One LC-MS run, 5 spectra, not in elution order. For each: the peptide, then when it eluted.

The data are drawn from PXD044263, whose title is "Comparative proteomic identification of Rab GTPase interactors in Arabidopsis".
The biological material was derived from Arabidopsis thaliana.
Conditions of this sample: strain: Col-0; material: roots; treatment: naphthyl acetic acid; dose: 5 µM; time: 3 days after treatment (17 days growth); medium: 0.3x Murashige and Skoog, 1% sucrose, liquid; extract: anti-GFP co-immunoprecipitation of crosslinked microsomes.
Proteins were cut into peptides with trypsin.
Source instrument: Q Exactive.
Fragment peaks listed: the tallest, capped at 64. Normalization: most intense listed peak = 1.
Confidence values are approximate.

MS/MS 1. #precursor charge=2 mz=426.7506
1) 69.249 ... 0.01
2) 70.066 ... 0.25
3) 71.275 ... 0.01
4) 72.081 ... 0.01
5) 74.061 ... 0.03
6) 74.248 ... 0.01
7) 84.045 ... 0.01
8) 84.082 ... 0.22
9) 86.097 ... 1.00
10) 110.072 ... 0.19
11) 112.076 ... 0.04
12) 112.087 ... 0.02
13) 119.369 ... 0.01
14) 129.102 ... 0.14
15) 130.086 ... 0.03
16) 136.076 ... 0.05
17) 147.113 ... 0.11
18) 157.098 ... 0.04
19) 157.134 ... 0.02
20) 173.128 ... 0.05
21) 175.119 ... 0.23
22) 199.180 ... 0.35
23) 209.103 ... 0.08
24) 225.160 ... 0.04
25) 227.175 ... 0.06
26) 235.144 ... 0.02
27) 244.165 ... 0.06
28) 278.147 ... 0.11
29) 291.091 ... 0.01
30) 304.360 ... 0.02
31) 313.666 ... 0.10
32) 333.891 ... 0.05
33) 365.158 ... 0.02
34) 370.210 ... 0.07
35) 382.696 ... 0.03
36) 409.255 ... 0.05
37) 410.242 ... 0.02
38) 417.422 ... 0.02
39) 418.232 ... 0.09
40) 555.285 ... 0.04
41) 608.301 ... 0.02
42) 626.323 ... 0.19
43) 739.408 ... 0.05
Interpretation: LLAHSSPK
Match confidence: very strong
Marked peaks:
ion	m/z
imm(P)	70.066
imm(K-NH3)	84.082
imm(L/I)	86.097
imm(H)	110.072
y1-H2O	129.102
y1-NH3	130.086
y1	147.113
a2	199.180
int. AH	209.103
b2	227.175
y2	244.165
y5++	278.147
y6++	313.666
y7++	370.210
y4	418.232
y5	555.285
y6	626.323
y7	739.408
Recorded at 24.5 min

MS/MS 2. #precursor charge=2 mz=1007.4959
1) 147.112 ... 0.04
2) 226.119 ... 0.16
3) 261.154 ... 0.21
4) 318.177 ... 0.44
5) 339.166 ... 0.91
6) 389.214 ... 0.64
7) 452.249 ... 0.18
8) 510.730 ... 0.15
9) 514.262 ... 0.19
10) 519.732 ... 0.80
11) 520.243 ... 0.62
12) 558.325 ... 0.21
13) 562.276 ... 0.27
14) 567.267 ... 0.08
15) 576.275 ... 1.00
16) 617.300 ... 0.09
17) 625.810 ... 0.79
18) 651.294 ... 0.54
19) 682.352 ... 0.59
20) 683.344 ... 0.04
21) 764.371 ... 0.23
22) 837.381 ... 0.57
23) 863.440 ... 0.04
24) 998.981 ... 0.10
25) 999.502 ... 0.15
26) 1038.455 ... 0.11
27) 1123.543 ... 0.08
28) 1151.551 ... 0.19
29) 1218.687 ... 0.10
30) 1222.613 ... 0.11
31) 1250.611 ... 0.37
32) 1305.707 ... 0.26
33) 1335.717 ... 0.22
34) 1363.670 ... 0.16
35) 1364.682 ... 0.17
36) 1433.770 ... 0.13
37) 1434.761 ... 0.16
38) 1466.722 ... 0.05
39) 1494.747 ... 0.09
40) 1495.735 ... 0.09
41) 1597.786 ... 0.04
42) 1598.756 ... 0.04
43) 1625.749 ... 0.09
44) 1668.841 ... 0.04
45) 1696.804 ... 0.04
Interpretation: ELRDHADSNIVIMMAGNK
Match confidence: very strong
Marked peaks:
ion	m/z
y1	147.112
y2	261.154
y3	318.177
y4	389.214
b9-H2O++	510.730
b4	514.262
b9++	519.732
b10-H2O++	567.267
b10++	576.275
b11-NH3++	617.300
b11++	625.810
y6	651.294
b12++	682.352
y7	764.371
b7	837.381
y8	863.440
prec-NH3++	998.981
b9	1038.455
a10	1123.543
b10	1151.551
a11	1222.613
b11	1250.611
b13	1494.747
a14	1597.786
b14	1625.749
b15	1696.804
Recorded at 65.7 min

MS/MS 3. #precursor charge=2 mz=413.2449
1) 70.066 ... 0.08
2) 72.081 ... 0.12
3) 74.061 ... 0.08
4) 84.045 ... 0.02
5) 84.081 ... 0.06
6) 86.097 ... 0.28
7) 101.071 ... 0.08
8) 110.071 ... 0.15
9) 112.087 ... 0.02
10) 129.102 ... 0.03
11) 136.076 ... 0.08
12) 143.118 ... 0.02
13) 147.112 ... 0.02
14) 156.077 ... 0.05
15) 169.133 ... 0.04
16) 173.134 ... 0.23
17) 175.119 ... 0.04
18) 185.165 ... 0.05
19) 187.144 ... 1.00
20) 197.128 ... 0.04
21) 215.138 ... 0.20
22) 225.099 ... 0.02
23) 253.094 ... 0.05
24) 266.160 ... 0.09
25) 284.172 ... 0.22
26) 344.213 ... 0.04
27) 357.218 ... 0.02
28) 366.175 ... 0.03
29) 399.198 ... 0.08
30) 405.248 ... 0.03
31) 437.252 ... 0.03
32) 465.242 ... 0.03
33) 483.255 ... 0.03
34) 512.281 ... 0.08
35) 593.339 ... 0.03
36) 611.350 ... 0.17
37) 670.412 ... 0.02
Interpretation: TLVIDHK
Match confidence: very strong
Marked peaks:
ion	m/z
imm(V)	72.081
a1	74.061
imm(K-NH3)	84.081
imm(L/I)	86.097
imm(H)	110.071
y1-H2O	129.102
y1	147.112
a2	187.144
b2-H2O	197.128
b2	215.138
int. DH-CO	225.099
int. DH	253.094
y2-H2O	266.160
y2	284.172
int. IDH	366.175
y3	399.198
int. VIDH	465.242
y4	512.281
y5-H2O	593.339
y5	611.350
Recorded at 33.1 min

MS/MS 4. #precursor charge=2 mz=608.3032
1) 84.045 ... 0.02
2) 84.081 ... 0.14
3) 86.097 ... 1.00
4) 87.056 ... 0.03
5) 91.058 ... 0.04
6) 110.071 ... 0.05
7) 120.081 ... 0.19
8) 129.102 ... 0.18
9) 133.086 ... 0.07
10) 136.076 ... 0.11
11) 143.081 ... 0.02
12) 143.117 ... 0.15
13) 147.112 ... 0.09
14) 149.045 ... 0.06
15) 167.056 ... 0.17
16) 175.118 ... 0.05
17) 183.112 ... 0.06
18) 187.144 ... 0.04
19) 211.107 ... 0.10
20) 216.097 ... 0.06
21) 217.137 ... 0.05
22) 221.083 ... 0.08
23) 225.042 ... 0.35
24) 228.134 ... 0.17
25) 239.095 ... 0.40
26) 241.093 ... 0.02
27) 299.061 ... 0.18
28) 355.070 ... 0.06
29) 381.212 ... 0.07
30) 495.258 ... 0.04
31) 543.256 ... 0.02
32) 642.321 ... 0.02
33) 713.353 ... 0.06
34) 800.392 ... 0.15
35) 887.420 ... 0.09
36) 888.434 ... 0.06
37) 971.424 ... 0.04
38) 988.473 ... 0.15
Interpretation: INTSSAFNSFK
Match confidence: very strong
Marked peaks:
ion	m/z
imm(K-NH3)	84.081
imm(L/I)	86.097
imm(N)	87.056
imm(F)	120.081
y1-H2O	129.102
y1	147.112
b2-NH3	211.107
int. NT	216.097
b2	228.134
y3	381.212
y4	495.258
y5	642.321
y6	713.353
y7	800.392
y8	887.420
y9	988.473
Recorded at 60.0 min

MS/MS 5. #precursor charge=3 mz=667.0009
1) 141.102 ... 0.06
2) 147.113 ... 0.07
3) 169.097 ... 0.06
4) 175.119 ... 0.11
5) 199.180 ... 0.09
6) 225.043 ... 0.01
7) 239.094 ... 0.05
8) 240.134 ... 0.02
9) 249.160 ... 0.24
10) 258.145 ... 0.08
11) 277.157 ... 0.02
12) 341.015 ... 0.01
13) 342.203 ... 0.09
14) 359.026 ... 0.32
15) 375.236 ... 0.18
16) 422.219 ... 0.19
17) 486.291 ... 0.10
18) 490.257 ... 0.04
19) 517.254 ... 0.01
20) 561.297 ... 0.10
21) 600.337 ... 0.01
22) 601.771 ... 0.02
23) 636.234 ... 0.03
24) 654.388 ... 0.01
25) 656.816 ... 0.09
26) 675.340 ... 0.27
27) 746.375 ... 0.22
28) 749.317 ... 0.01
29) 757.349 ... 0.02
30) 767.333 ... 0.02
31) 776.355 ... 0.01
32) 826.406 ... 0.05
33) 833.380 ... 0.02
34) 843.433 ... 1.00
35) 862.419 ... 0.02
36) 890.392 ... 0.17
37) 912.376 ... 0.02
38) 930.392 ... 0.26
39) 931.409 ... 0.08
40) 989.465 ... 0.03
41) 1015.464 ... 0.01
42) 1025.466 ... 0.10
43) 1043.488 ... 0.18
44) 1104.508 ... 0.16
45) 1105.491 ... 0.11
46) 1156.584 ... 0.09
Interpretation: YIEENHGSILPANADLSR
Match confidence: very strong
Marked peaks:
ion	m/z
int. PA-CO	141.102
int. PA	169.097
y1	175.119
int. GSI-H2O	240.134
a2	249.160
int. GSI	258.145
b2	277.157
y3	375.236
y8++	422.219
y4	490.257
y5	561.297
y6	675.340
y7	746.375
y8-NH3	826.406
y8	843.433
b8-H2O	912.376
b8	930.392
b9-H2O	1025.466
b9	1043.488
Recorded at 63.7 min